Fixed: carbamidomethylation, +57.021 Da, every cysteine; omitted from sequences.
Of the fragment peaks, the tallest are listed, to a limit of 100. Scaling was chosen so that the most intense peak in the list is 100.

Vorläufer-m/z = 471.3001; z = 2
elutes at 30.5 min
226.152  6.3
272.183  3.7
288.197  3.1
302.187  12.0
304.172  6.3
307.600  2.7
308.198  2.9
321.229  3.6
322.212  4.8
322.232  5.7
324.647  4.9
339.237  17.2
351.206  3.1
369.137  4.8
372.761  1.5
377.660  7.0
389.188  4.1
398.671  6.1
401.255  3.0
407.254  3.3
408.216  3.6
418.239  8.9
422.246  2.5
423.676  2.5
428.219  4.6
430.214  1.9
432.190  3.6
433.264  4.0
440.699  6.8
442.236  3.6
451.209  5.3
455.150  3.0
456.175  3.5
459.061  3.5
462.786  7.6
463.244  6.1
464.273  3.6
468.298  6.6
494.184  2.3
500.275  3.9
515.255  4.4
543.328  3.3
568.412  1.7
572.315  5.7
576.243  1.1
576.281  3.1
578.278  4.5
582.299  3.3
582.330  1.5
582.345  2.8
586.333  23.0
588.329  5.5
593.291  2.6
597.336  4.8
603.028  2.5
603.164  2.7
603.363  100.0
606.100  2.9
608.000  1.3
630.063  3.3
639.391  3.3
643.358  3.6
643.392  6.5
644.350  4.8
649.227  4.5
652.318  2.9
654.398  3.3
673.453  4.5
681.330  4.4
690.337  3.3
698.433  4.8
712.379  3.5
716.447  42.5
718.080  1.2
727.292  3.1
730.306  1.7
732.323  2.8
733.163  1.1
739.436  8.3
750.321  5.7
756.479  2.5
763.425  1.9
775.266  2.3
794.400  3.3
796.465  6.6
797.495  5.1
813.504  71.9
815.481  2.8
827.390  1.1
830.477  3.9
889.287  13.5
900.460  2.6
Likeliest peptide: KPLPAFLR
Match probability: 90%
Other contenders: none close
Elemental formula: C46H76N12O9
Precursor error: -0.2 ppm
Cleavages seen: 4 of 7
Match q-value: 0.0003
Species: Caulobacter vibrioides
Precursor neutral mass: 940.586 Da
Order taken from the database: P4-F6, L7-R8
Annotated peaks:
b2: 226.152
y5^2: 302.187
internal PLP: 308.198
b3-18: 321.229
b3-17: 322.212
b3: 339.237
y7^2: 407.254
y3-17: 418.239
precursor-17^2: 462.786
y5-17: 586.333
y5: 603.363
internal PLPAFL: 639.391
b6: 654.398
y6: 716.447
y7-17: 796.465
y7: 813.504

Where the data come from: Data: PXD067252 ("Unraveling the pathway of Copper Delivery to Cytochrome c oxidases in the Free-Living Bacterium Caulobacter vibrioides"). Material from Caulobacter vibrioides NA1000 was analysed. For digestion, trypsin was used. These spectra were measured on timsTOF Pro.